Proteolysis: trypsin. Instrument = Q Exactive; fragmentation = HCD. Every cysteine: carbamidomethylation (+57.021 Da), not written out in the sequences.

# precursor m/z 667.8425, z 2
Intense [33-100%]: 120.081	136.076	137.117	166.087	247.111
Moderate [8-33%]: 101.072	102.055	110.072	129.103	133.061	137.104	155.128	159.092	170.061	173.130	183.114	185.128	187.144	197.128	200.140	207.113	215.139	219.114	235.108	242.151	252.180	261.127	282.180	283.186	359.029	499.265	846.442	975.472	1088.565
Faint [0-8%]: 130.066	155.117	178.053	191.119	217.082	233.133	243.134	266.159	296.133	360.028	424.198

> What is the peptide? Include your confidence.
VM[Oxidation]LESFIDTQK[Label:13C(6)15N(2)] (confidence 0.99)

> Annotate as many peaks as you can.
| m/z | ion |
|---|---|
| 101.072 | immonium Q |
| 102.055 | immonium E |
| 120.081 | immonium F |
| 137.117 | y1-H2O |
| 155.128 | y1 |
| 183.114 | b2-CH4SO |
| 219.114 | a2 |
| 247.111 | b2 |
| 266.159 | y2-NH3 |
| 283.186 | y2 |
| 499.265 | y4 |
| 846.442 | y7 |
| 975.472 | y8 |
| 1088.565 | y9 |